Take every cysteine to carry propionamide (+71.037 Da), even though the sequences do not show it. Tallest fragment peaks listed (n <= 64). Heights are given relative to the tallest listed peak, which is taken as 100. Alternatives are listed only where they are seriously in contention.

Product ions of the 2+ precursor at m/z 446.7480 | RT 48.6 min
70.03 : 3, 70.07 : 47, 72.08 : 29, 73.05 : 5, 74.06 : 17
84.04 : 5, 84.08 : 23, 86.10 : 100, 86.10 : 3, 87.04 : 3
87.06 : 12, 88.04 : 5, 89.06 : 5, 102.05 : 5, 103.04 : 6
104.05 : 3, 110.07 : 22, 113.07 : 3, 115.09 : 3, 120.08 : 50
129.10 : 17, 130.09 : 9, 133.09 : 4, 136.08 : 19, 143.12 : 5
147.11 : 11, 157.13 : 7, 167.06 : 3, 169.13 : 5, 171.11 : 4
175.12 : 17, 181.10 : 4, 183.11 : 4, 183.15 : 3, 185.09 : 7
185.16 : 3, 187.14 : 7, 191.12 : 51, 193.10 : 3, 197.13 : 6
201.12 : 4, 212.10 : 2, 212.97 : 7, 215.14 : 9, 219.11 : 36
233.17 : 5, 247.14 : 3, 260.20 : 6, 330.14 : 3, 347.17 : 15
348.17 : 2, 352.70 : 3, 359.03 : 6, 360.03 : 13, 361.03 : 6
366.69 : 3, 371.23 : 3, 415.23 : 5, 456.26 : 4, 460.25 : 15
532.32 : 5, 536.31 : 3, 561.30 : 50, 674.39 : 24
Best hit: AFITIGDR (0.98)
PTMs: none
Elemental formula: C40H65N11O12
Monoisotopic mass: 891.4814 Da
Precursor error: +0.0 ppm
Matched intensity: 54%
Bond coverage: 5 of 7
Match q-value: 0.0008
From protein: mitogen-activated protein kinase kinase (MAP2K3, A4IFH7)
Taxon: Bos taurus
Neutral mass: 891.481 Da
Residues the ladder does not order: A1-F2, G6-D7
Annotation: T immonium 74.06, L/I immonium 86.10, D immonium 88.04, F immonium 120.08, internal IG-CO 143.12, internal IG 171.11, y1 175.12, internal IT-CO 187.14, a2 191.12, internal IT-H2O 197.13, internal IT 215.14, b2 219.11, y3-NH3 330.14, y3 347.17, y4 460.25, y5 561.30, y6 674.39

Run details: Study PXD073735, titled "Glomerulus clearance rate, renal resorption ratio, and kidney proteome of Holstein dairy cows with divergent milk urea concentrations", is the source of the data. Organism(s): Bos taurus. Experimental condition: strain: German Holstein; material: kidney cortex and medulla; medium: total mixed ration, 15% crude protein. Proteolytic enzyme: trypsin. Acquired on Q Exactive HF.